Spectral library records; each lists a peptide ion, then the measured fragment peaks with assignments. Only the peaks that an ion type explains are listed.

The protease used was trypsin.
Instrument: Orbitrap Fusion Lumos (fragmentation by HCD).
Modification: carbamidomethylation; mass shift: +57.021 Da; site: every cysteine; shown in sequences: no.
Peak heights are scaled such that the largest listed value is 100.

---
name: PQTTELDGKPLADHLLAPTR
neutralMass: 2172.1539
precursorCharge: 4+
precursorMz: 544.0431
peak_mz: [157.133, 175.118, 183.148, 185.127, 186.123, 211.143, 226.117, 298.211, 327.165, 356.191, 373.218, 397.206, 404.245, 444.254, 501.917, 534.265, 553.817, 557.254, 557.338, 602.343, 647.347, 670.421, 683.842, 694.901, 785.363, 807.479, 922.504, 993.541, 1203.677]
i: [14, 13, 14, 35, 14, 9, 27, 15, 11, 10, 27, 12, 14, 50, 12, 16, 10, 14, 100, 74, 9, 37, 18, 10, 13, 16, 11, 17, 23]
ann: ["int. LA-CO", "y1", "int. PL-CO", "int. LA", "int. GK", "int. PL", "b2", "int. LLA", "b3", "y3-NH3", "y3", "int. PLAD", "y7++", "y4", "b14+++", "b10++", "y10++", "b5", "y5", "y11++", "int. PLADHL", "y6", "b13++", "y13++", "b7", "y7", "y8", "y9", "y11"]
Reliability: 99%